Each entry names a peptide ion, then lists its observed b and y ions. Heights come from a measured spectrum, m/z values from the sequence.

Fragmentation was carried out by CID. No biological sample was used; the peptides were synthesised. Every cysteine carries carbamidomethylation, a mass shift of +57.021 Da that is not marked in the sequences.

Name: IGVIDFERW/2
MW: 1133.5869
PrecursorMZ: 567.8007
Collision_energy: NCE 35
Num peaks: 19
171.113 4 b2
205.097 6 y1
270.181 38 b3
361.198 12 y2
383.265 16 b4
433.214 4 y6++
465.756 12 b8++
482.748 12 y7++
490.241 18 y3
498.292 20 b5
511.259 18 y8++
637.309 33 y4
645.361 6 b6
752.336 100 y5
774.403 5 b7
865.420 73 y6
930.504 19 b8
964.489 12 y7
1021.510 14 y8

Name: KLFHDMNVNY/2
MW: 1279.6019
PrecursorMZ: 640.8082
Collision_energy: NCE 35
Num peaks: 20
182.081 1 y1
242.186 2 b2
296.124 13 y2
389.255 3 b3
395.193 2 y3
443.716 3 b7++
493.250 20 b8++
509.235 4 y4
520.219 2 y8++
526.314 9 b4
550.271 100 b9++
576.761 3 y9++
755.303 4 y6
772.381 7 b6
886.424 7 b7
892.362 5 y7
985.492 41 b8
1039.430 4 y8
1099.535 3 b9
1152.514 4 y9

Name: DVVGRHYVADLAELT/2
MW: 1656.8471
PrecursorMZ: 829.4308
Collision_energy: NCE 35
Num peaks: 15
314.171 2 b3
499.264 1 b9++
556.778 10 b10++
613.320 12 b11++
648.838 22 b12++
664.353 2 b6
713.360 100 b13++
722.383 1 y13++
769.902 64 b14++
771.917 3 y14++
926.484 8 b8
997.521 4 b9
1112.548 9 b10
1225.632 4 b11
1296.670 3 b12

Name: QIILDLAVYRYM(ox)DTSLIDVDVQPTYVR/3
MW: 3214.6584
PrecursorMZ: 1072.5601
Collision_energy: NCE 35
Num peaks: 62
355.234 2 b3
437.251 5 y3
468.318 1 b4
489.256 2 y8++
538.298 2 y4
538.790 3 y9++
583.345 5 b5
593.353 2 b10++
596.304 1 y10++
635.351 100 y5
652.846 3 y11++
674.885 3 b11++
696.429 3 b6
709.388 2 y12++
748.403 6 b12++
752.904 4 y13++
763.410 69 y6
767.466 6 b7
803.428 4 y14++
805.916 3 b13++
856.440 15 b14++
860.941 3 y15++
862.478 39 y7
866.535 12 b8
899.956 15 b15++
934.459 7 y16++
956.498 31 b16++
977.505 69 y8
1013.040 25 b17++
1015.991 15 y17++
1029.598 19 b9
1076.573 4 y9
1094.041 6 y18++
1120.088 14 b19++
1175.573 14 y19++
1177.601 43 b20++
1185.699 9 b10
1191.600 61 y10
1225.107 10 y20++
1227.135 64 b21++
1260.626 14 y21++
1291.165 43 b22++
1304.684 29 y11
1317.168 9 y22++
1339.691 6 b23++
1348.762 9 b11
1374.681 7 y23++
1390.215 6 b24++
1417.769 5 y12
1431.223 8 y24++
1471.746 12 b25++
1487.765 9 y25++
1495.798 10 b12
1504.801 4 y13
1521.281 15 b26++
1544.307 2 y26++
1605.848 1 y14
1610.825 3 b13
1711.872 4 b14
1720.875 1 y15
1798.904 3 b15
1911.988 3 b16

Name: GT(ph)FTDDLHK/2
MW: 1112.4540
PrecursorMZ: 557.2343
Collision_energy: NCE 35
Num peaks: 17
239.043 5 b2
284.172 8 y2
314.158 1 y5++
386.111 2 b3
397.256 29 y3
438.217 100 y7++
484.181 3 b8++
487.159 11 b4
512.283 33 y4
528.724 8 y8++
602.186 25 b5
627.310 26 y5
717.213 9 b6
728.357 50 y6
830.297 1 b7
875.426 24 y7
967.356 17 b8